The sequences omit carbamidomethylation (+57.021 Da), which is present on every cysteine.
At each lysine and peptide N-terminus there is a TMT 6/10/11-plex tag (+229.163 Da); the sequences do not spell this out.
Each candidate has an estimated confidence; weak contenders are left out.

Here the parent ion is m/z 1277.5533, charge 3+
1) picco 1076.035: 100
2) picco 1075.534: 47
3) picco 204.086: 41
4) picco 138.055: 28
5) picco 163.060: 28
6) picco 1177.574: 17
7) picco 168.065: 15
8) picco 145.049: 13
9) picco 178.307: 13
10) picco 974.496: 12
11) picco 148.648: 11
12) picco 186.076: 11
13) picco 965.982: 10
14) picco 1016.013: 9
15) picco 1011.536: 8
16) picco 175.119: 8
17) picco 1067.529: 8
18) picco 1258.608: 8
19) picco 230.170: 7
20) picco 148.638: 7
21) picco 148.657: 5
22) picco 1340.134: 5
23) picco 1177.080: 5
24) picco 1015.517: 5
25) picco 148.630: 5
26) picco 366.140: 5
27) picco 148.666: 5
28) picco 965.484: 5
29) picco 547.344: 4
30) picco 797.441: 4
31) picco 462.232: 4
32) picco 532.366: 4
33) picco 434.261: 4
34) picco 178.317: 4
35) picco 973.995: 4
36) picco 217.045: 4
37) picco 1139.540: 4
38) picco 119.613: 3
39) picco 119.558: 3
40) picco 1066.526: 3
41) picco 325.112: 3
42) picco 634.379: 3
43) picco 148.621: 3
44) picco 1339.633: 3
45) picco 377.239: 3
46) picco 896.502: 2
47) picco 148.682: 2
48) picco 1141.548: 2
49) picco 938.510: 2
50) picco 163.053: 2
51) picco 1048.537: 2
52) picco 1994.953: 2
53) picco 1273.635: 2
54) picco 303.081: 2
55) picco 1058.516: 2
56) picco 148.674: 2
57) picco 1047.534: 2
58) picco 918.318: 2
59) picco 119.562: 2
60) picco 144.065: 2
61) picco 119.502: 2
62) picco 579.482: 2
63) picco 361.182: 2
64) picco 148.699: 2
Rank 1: FGLSYVDFNNVTADR plus an N-glycan near 1882 Da; its composition is open, taking the precursor as the M+2 isotope peak [0.90]
Fragment annotation:
175.119 y1
361.182 y3
462.232 y4
377.239 b1
434.261 b2
547.344 b3
634.379 b4
797.441 b5
896.502 b6
1011.536 b7
138.055 HexNAc fragment
144.065 HexNAc fragment
168.065 HexNAc-2H2O
186.076 HexNAc-H2O
204.086 HexNAc
366.140 HexHexNAc
973.995 Y0++
1075.534 Y1++
1177.080 Y2++
230.170 tag ion
1076.035 Y1++ isotope

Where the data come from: The sample was sourced from Arabidopsis thaliana. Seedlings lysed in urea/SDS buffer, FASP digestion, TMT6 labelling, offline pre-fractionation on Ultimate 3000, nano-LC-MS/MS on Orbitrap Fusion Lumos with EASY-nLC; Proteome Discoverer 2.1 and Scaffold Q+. Conditions of this sample: strain: Col-4; material: seedlings; genotype: wild type; medium: half-strength Murashige and Skoog, 1% sucrose, agar; fraction: 5. The peptides result from digestion with trypsin. Instrument used: Orbitrap Fusion Lumos. Fragmentation used: HCD.